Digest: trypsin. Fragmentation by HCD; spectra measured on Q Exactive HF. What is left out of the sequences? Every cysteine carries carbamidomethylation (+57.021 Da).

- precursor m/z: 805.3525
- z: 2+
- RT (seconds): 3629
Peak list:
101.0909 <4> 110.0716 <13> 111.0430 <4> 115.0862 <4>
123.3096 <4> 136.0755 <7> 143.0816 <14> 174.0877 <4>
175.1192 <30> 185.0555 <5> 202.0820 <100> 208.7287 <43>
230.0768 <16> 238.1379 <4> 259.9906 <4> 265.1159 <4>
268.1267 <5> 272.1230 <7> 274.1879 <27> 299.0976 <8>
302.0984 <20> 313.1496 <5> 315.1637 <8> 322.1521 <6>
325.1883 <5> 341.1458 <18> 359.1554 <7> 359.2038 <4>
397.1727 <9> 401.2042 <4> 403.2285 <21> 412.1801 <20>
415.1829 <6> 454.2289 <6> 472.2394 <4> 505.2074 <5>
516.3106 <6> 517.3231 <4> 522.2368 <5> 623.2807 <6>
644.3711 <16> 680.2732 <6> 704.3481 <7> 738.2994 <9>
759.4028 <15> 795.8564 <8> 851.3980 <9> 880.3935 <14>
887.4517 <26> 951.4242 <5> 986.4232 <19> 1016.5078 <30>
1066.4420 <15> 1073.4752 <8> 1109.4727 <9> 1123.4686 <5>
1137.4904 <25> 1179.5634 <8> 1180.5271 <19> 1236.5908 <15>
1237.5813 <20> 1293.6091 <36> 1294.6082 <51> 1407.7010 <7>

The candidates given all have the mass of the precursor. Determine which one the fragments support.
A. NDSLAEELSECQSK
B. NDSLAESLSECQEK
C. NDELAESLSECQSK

NDSLAEELSECQSK, labeled A. A count of matched b and y ions gives 7 for A, 4 for B and 4 for C.

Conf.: high, 99%
Fragment ions:
| m/z | ion |
|---|---|
| 202.0820 | a2 |
| 230.0768 | b2 |
| 299.0976 | b3-H2O |
| 401.2042 | SLAE internal |
| 412.1801 | b4-H2O |
| 505.2074 | y4-NH3 |
| 522.2368 | y4 |
| 738.2994 | y6 |
| 851.3980 | y7 |
| 1109.4727 | y9 |
| 1180.5271 | y10 |
| 1293.6091 | y11 |
| 1294.6082 | y11 M+1 |
Likely interfering peptide: SNLGGYEQDQLEVR, charge 2, m/z 804.39; its peaks: y1 175.1192, y2 274.1879, y6 759.4028, y8 1016.5078, y9 1179.5634, y10 1236.5908